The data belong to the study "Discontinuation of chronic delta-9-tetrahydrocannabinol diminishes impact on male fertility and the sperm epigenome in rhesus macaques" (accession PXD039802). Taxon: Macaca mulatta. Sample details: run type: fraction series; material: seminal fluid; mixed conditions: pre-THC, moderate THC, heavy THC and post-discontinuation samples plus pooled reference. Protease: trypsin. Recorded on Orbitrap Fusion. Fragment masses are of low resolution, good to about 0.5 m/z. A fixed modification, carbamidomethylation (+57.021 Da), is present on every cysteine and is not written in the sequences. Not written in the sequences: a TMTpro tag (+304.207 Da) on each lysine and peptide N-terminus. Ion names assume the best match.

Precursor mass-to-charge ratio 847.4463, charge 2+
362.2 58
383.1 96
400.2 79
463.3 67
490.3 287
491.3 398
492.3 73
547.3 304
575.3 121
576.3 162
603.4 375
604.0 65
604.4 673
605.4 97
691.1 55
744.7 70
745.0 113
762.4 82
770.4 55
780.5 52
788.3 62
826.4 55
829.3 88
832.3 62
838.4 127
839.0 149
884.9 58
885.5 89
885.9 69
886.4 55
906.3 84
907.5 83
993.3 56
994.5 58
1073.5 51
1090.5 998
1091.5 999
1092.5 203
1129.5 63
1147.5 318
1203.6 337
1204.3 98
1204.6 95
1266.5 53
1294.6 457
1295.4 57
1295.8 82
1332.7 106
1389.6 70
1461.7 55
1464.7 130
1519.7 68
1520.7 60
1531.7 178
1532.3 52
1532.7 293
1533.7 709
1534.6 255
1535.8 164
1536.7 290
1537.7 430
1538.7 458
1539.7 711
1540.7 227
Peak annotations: 400.2 y3 +PQR; 547.3 y4 +F; 762.4 y6 +SQ; 906.3 y8 +GS; 993.3 y9 +S; 1090.5 y10 +P; 1203.6 y11 +L; 1332.7 y12 +Q[+0.9840]; 362.2 b1 +G; 491.3 b2 +Q[+0.9840]; 604.4 b3 +L; 788.3 b5 +PS; 1147.5 b9; 1294.6 b10 +F; 1519.7 b12 +PQ; 383.1 y3-NH3; 832.3 y7-NH3; 1073.5 y10-NH3; 770.4 b5-H2O; 1129.5 b9-H2O; 463.3 a2; 576.3 a3; 1266.5 a10; 838.4 p-H2O++; 492.3 b2 isotope; 605.4 b3 isotope; 1520.7 b12 isotope
What it could be:
#1 GQ[+0.9840]LPSGSSQFPQR, probability 0.90
Mods: deamidation on Q2
Molecular formula: C67[13C]7H117N19[15N]2O24
Theoretical neutral mass: 1692.8756 Da
Precursor mass error: +1.5 ppm
Matched intensity: 41%
Bond coverage: 9 of 12
Measured neutral mass: 1692.878 Da
Order not fixed by the main ion series: G6-S7, S8-Q9, P11-Q12